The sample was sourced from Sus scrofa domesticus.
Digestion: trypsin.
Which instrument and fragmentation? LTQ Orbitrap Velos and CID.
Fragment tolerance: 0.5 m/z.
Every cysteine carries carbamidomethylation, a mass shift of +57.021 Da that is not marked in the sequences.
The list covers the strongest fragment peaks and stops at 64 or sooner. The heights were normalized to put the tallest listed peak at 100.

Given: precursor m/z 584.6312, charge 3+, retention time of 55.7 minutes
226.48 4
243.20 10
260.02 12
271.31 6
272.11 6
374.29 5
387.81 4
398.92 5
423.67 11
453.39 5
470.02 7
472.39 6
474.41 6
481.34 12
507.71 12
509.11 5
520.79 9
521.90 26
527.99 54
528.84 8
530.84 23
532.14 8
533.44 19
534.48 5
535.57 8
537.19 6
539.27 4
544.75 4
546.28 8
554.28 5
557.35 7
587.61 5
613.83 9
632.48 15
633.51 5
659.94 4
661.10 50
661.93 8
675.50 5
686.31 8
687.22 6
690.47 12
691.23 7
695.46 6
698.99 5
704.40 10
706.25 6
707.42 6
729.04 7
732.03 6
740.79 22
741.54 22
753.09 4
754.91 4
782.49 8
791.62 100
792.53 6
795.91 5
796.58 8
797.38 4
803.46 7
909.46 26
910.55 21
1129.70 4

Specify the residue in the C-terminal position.
Arginine (R)

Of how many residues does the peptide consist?
Peptide length = 15 residues.

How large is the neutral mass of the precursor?
(m/z − 1.00728) × 3 = 1750.872 Da.

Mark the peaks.
423.67 y7 2+, 474.41 y4, 481.34 y8 2+, 527.99 y13 3+, 530.84 y9 2+, 532.14 b9 2+, 557.35 y5-H2O, 587.61 y10 2+, 661.10 y11 2+, 690.47 y6, 704.40 b12 2+, 740.79 y12 2+, 791.62 y13 2+

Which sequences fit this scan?
GITCFLVDRDTEGLR
Reliability: 0.99
Other contenders: n/a

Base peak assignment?
Peak at m/z 791.62, assigned y13 2+: the last 13 residues (TCFLVDRDTEGLR), charge 2+.

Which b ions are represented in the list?
b9 and b12.

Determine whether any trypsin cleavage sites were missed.
n = 1; after R9.

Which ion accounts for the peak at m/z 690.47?
m/z 690.47 = y6; the last 6 residues (DTEGLR), charge 1+.